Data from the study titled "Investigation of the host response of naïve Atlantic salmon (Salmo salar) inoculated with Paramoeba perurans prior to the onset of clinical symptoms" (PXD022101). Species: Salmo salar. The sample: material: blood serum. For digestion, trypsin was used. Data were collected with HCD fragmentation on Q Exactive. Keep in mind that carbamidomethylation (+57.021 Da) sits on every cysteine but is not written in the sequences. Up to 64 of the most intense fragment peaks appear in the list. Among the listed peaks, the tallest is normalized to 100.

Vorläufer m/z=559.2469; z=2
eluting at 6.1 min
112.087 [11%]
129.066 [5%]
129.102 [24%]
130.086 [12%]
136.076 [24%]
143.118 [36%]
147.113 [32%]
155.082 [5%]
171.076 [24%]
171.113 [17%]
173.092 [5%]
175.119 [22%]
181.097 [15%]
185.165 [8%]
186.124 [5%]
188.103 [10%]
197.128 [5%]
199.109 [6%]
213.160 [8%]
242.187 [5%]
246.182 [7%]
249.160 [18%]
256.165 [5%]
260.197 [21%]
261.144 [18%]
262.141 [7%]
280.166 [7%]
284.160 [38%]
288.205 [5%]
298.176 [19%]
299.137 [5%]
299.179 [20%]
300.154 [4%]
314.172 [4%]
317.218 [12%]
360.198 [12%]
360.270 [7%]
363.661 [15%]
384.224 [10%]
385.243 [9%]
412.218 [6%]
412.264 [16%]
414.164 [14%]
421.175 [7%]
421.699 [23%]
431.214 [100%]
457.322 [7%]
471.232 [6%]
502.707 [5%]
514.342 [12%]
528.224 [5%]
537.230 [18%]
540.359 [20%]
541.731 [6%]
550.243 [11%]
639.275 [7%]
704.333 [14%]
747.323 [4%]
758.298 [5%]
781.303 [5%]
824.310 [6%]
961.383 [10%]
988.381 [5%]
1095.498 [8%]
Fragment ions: 175.119 y1+ +R; 360.198 y3+ +QG; 704.333 y6+ +TNE; 421.175 y7++ +D(na); 502.707 y8++ +Y; 414.164 b3+ +LYD(na); 758.298 b6+ +TNE; 471.232 y4-H2O+; 824.310 y7-NH3+; 249.160 a2+; 550.243 precursor-H2O++; 112.087 immonium R-NH3; 136.076 immonium Y
Best hit: LYDTNEQGR plus a sodium ion in place of a proton (+21.982 Da), site not determined
Confidence: 0.70
Close rivals: anything else, probability 0.30
Precursor neutral mass: 1116.479 Da